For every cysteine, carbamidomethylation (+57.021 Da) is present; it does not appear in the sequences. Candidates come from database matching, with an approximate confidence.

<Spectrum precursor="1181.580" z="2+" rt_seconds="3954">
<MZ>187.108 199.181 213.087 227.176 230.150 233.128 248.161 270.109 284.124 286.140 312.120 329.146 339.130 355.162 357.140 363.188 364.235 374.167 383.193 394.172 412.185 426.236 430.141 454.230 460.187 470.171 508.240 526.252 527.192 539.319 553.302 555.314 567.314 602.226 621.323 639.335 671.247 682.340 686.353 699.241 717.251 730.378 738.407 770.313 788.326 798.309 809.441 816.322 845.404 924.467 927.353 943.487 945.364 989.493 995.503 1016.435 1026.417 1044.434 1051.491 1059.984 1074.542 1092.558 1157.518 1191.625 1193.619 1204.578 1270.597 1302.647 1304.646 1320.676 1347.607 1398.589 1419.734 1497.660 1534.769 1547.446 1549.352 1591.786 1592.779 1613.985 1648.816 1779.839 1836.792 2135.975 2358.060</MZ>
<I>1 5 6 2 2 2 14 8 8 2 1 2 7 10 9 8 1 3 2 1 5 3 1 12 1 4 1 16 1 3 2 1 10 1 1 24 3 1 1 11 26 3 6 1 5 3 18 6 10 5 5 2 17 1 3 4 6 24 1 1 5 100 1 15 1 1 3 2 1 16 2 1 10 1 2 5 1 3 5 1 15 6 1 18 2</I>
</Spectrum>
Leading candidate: LLPDGSMGGDVEVPADAVLYDTK [firm]
Mods: none
Formula: C103H164N24O37S
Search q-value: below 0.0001
Order not fixed by the main ion series: P3-S6, T22-K23
Assigned peaks: a2 (199.181) | internal PD (213.087) | b2 (227.176) | y2-H2O (230.150) | y2 (248.161) | internal PDG (270.109) | internal PAD (284.124) | internal DAV (286.140) | internal GGDV (329.146) | internal PADA (355.162) | internal PDGS (357.140) | y3 (363.188) | internal LPDG (383.193) | internal PADAV (454.230) | y4-H2O (508.240) | y4 (526.252) | internal PADAVL (567.314) | y5-H2O (621.323) | y5 (639.335) | y6 (738.407) | y7 (809.441) | y8 (924.467) | y9 (995.503) | y21-NH3^2 (1059.984) | y10-H2O (1074.542) | y10 (1092.558) | y11 (1191.625) | b13 (1270.597) | y12-H2O (1302.647) | y12 (1320.676) | y13 (1419.734) | y14 (1534.769) | y15 (1591.786) | y15 13C (1592.779) | y16 (1648.816) | y17 (1779.839) | y21 (2135.975)

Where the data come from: Conditions of this sample: organism: Treponema phagedenis; material: cell pellet. The protein sample was treated with trypsin for digestion. Mass spectrometer: Q Exactive.